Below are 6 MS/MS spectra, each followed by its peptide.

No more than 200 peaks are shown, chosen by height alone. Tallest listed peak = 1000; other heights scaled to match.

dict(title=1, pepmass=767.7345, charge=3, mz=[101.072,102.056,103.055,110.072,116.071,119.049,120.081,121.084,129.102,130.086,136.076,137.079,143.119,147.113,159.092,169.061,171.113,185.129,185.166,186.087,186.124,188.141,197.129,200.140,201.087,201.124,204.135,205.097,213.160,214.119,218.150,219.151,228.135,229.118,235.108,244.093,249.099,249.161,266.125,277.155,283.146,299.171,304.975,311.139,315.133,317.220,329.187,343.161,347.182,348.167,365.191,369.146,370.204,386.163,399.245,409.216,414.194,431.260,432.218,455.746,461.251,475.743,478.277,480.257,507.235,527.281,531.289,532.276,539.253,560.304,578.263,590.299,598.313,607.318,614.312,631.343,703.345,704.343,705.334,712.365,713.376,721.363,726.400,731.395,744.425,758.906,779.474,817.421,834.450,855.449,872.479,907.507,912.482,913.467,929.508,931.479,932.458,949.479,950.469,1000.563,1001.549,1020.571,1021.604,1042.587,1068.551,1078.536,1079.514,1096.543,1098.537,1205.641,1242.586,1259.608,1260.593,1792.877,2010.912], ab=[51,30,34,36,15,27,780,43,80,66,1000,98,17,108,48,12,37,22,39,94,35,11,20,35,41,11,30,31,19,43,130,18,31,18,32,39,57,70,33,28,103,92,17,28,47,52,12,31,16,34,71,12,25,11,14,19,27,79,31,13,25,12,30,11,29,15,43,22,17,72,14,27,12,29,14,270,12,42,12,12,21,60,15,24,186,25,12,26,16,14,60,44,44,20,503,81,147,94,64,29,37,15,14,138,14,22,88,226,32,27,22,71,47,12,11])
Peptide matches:
1. QHVLENLDFYLGQLAENVAK - firm
Elemental formula: C104H161N27O32; Monoisotopic mass: 2300.1801 Da; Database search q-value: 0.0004; Measured neutral mass: 2300.182 Da
Annotation: 147.113 (y1), 218.150 (y2), 317.220 (y3), 431.260 (y4), 560.304 (y5), 631.343 (y6), 744.425 (y7), 872.479 (y8), 929.508 (y9), 1042.587 (y10), 1205.641 (y11), 266.125 (b2), 365.191 (b3), 478.277 (b4), 607.318 (b5), 721.363 (b6), 834.450 (b7), 949.479 (b8), 1096.543 (b9), 1259.608 (b10), 129.102 (y1-H2O), 130.086 (y1-NH3), 200.140 (y2-H2O), 201.124 (y2-NH3), 614.312 (y6-NH3), 855.449 (y8-NH3), 912.482 (y9-NH3), 249.099 (b2-NH3), 347.182 (b3-H2O), 348.167 (b3-NH3), 461.251 (b4-NH3), 590.299 (b5-NH3), 703.345 (b6-H2O), 704.343 (b6-NH3), 817.421 (b7-NH3), 409.216 (b7-NH3 2+), 932.458 (b8-NH3), 1078.536 (b9-H2O), 1079.514 (b9-NH3), 1242.586 (b10-NH3), 101.072 (a1), 1068.551 (a9), 143.119 (internal LG-CO), 171.113 (internal LG), 185.129 (internal LA), 185.166 (internal VL-CO), 186.087 (internal GQ), 186.124 (internal NV-CO), 201.087 (internal AE), 213.160 (internal VL), 214.119 (internal NV), 228.135 (internal NL), 229.118 (internal LD), 244.093 (internal EN), 249.161 (internal YL-CO), 277.155 (internal YL), 283.146 (internal FY-CO), 299.171 (internal LGQ), 311.139 (internal FY), 343.161 (internal NLD), 539.253 (internal LDFY), 102.056 (imm. E), 110.072 (imm. H), 120.081 (imm. F), 136.076 (imm. Y), 121.084 (imm. F isotope), 137.079 (imm. Y isotope), 219.151 (y2 isotope)

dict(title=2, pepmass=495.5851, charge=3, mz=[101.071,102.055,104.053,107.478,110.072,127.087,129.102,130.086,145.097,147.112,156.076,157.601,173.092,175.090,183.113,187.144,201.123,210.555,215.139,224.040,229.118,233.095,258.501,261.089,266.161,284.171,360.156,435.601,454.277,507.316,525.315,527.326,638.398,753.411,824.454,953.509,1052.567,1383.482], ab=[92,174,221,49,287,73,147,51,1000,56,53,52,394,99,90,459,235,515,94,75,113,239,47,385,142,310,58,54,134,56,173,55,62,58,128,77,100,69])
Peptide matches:
1. TAMEVEADIAGIHK - firm
Elemental formula: C63H105N17O22S; Monoisotopic mass: 1483.7341 Da; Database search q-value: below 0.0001; Measured neutral mass: 1483.733 Da
Annotation: 147.112 (y1), 284.171 (y2), 454.277 (y4), 525.315 (y5), 638.398 (y6), 753.411 (y7), 824.454 (y8), 953.509 (y9), 1052.567 (y10), 173.092 (b2), 129.102 (y1-H2O), 130.086 (y1-NH3), 266.161 (y2-H2O), 145.097 (a2), 201.123 (internal EV-CO), 229.118 (internal EV), 233.095 (internal ME-CO), 261.089 (internal ME), 360.156 (internal MEV), 102.055 (imm. E), 104.053 (imm. M), 110.072 (imm. H)

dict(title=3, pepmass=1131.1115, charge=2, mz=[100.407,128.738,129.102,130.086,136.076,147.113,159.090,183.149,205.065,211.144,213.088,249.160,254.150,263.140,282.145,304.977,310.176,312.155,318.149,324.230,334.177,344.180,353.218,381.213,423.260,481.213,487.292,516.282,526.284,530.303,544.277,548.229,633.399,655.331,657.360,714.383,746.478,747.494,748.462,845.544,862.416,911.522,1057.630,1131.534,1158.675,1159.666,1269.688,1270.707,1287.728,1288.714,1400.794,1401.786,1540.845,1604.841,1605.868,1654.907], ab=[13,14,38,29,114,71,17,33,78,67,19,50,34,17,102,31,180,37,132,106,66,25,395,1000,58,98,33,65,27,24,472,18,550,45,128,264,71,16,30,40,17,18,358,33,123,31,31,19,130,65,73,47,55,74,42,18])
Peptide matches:
1. [Gln->pyro-Glu]-QAVVYLGM[Oxidation]IETPDVLPLLYK - firm
Elemental formula: C107H169N21O30S; Monoisotopic mass: 2260.2065 Da; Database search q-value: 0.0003; Measured neutral mass: 2260.208 Da
Annotation: 147.113 (y1), 310.176 (y2), 423.260 (y3), 633.399 (y5), 746.478 (y6), 845.544 (y7), 1057.630 (y9), 1158.675 (y10), 1287.728 (y11), 1400.794 (y12), 282.145 (b3), 381.213 (b4), 544.277 (b5), 657.360 (b6), 714.383 (b7), 129.102 (y1-H2O), 130.086 (y1-NH3), 254.150 (a3), 353.218 (a4), 516.282 (a5), 183.149 (internal LP-CO), 205.065 (internal GM[Oxidation]), 211.144 (internal LP), 213.088 (internal PD), 263.140 (internal VY), 312.155 (internal PDV), 318.149 (internal LGM[Oxidation]), 324.230 (internal LPL), 334.177 (internal YLG), 344.180 (internal IET), 481.213 (internal YLGM[Oxidation]), 487.292 (internal PLLY), 136.076 (imm. Y), 1401.786 (y12 isotope)

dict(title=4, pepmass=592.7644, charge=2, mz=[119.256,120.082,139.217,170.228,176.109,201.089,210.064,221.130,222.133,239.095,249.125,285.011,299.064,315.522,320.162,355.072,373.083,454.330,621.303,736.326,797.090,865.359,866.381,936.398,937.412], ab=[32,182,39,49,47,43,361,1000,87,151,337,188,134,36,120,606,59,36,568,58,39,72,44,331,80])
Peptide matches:
1. TFAEDPEGYR - good
Elemental formula: C52H73N13O19; Monoisotopic mass: 1183.5146 Da; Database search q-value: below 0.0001; Measured neutral mass: 1183.514 Da
Annotation: 621.303 (y5), 736.326 (y6), 865.359 (y7), 936.398 (y8), 249.125 (b2), 320.162 (b3), 221.130 (a2), 201.089 (internal AE), 120.082 (imm. F), 222.133 (a2 isotope)

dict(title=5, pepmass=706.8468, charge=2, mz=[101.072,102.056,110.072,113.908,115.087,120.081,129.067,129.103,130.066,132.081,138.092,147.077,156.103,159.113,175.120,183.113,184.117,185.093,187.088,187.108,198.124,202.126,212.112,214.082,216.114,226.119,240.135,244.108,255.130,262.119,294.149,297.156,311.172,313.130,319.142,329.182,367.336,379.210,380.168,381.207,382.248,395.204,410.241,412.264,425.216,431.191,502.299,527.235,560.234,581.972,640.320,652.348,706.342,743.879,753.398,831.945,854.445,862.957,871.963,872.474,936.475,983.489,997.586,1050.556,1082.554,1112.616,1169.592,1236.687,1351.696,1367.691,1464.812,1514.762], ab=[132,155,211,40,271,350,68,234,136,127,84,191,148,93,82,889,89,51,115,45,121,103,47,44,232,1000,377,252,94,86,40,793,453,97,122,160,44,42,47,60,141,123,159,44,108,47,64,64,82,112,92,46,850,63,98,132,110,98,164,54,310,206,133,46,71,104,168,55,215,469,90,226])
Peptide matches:
1. GWSVETINFMTK - good
Elemental formula: C64H97N15O19S; Monoisotopic mass: 1411.6806 Da; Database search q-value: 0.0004; Measured neutral mass: 1411.679 Da
Annotation: 640.320 (y5), 753.398 (y6), 854.445 (y7), 983.489 (y8), 1082.554 (y9), 1169.592 (y10), 244.108 (b2), 129.103 (y1-H2O), 313.130 (b3-H2O), 216.114 (a2), 102.056 (imm. E), 120.081 (imm. F)

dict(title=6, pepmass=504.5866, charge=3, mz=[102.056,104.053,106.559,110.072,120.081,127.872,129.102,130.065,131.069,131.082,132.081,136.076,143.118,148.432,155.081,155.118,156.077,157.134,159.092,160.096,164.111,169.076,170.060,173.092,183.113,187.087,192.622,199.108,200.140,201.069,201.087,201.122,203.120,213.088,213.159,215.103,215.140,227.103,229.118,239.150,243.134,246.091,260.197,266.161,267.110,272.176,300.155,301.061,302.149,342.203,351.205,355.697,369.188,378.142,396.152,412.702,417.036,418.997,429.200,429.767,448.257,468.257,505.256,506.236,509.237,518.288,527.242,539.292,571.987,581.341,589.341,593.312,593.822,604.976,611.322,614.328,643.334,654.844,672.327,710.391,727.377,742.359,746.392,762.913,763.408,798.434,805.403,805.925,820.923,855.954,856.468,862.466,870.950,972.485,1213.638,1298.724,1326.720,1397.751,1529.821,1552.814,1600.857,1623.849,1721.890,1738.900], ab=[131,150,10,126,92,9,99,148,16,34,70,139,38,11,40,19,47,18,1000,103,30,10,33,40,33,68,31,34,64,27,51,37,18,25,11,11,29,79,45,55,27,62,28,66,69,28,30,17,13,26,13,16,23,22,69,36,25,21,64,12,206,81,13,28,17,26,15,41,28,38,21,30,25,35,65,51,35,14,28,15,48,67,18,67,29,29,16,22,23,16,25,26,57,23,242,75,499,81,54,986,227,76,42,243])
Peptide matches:
1. AEVEIEVMYPGFK - good
Elemental formula: C70H106N14O21S; Monoisotopic mass: 1510.7378 Da; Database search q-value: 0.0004; Measured neutral mass: 1510.738 Da
Annotation: 351.205 (y3), 448.257 (y4), 611.322 (y5), 742.359 (y6), 201.087 (b2), 300.155 (b3), 429.200 (b4), 129.102 (y1-H2O), 412.702 (y7-NH3 2+), 173.092 (a2), 102.056 (imm. E), 104.053 (imm. M), 120.081 (imm. F), 136.076 (imm. Y)

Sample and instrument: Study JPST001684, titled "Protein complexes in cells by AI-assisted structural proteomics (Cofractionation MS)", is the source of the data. The biological source of the sample is Bacillus subtilis subsp. subtilis str. 168. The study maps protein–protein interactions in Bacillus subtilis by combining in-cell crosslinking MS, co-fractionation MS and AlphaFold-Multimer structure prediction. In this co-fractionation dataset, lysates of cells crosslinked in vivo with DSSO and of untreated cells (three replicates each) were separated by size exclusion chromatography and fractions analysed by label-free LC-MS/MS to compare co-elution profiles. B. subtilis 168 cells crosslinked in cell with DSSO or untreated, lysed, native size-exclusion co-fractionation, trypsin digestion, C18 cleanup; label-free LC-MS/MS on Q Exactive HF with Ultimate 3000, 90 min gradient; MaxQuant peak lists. Cleavage enzyme: trypsin.